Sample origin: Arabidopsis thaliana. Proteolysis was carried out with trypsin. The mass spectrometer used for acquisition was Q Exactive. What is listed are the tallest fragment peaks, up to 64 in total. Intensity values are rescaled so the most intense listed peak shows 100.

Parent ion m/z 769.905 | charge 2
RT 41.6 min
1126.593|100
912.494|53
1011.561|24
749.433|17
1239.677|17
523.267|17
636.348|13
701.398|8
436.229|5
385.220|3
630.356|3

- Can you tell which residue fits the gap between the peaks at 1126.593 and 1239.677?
  The two peaks differ by 113.084; this matches leucine or isoleucine (L/I), residue mass 113.084.

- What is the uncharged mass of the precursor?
  Neutral mass = 2 × (m/z − 1.00728) = 1537.795 Da.

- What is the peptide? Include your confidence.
  #1 ANNIDVYLISGGFR, probability 0.99

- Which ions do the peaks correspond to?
  436.229 is y4, 523.267 is y5, 636.348 is y6, 749.433 is y7, 912.494 is y8, 1011.561 is y9, 1126.593 is y10, 1239.677 is y11

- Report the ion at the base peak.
  The m/z 1126.593 peak is y10, meaning the last 10 residues (DVYLISGGFR), charge 1+.

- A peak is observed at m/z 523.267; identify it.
  The peak at m/z 523.267 is the ion y5, which here means the last 5 residues (SGGFR), charge 1+.

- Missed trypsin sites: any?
  Missed cleavages: none.